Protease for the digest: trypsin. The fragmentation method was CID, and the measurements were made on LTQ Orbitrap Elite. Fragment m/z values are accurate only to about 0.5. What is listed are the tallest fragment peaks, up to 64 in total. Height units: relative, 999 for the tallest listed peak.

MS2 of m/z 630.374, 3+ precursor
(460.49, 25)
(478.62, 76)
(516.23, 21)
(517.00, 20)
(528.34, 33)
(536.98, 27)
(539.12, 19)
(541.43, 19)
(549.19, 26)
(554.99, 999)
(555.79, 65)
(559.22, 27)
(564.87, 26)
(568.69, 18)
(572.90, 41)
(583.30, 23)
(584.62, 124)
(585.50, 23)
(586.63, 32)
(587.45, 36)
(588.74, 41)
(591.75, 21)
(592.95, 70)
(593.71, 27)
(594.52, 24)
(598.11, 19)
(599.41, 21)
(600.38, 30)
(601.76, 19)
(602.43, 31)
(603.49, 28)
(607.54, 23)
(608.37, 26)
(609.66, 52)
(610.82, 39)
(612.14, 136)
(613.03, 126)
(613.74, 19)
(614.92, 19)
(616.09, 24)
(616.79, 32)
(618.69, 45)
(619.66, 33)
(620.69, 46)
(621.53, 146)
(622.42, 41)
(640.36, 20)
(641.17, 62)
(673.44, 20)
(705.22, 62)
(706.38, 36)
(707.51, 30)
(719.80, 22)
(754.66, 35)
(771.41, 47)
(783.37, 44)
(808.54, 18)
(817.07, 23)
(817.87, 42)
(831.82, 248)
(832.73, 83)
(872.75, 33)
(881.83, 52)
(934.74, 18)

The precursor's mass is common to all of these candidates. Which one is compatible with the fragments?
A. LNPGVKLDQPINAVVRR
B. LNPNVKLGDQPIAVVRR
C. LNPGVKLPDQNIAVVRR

Select C (LNPGVKLPDQNIAVVRR). Matched b and y ions per candidate: 9 for A, 6 for B and 11 for C.

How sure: 0.99
Assignments: 554.99 y15+++ | 584.62 y10++ | 600.38 y5+ | 831.82 y15++